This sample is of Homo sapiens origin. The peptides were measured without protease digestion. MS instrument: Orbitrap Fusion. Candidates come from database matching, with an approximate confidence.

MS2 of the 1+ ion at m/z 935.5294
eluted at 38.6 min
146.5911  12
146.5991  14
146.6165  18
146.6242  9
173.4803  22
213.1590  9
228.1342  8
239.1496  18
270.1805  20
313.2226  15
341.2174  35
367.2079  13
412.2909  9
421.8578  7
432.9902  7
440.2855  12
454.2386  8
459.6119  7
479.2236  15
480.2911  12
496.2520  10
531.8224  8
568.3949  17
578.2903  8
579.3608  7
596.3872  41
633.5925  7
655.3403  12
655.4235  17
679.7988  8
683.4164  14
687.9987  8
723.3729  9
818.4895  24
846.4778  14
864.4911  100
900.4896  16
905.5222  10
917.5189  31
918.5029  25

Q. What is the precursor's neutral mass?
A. It is 934.522 Da, since (m/z − 1.00728) × 1 gives that value.

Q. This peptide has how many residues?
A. Peptide length = 9 residues.

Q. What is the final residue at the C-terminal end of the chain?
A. A, that is, alanine.

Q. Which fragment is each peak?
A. 496.2520 (y4), 723.3729 (y7), 213.1590 (b2), 270.1805 (b3), 341.2174 (b4), 440.2855 (b5), 596.3872 (b6), 683.4164 (b7), 846.4778 (b8), 479.2236 (y4-NH3), 578.2903 (y5-NH3), 579.3608 (b6-NH3), 313.2226 (a4), 412.2909 (a5), 568.3949 (a6), 655.4235 (a7), 818.4895 (a8), 917.5189 (precursor-H2O), 918.5029 (precursor-NH3), 228.1342 (GAV internal)

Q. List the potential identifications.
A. VLGAVRSYA
Confidence: very high, 99%
Other contenders: none

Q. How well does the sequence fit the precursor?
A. By calculation the m/z is 935.5309, which means an error of -1.6 ppm.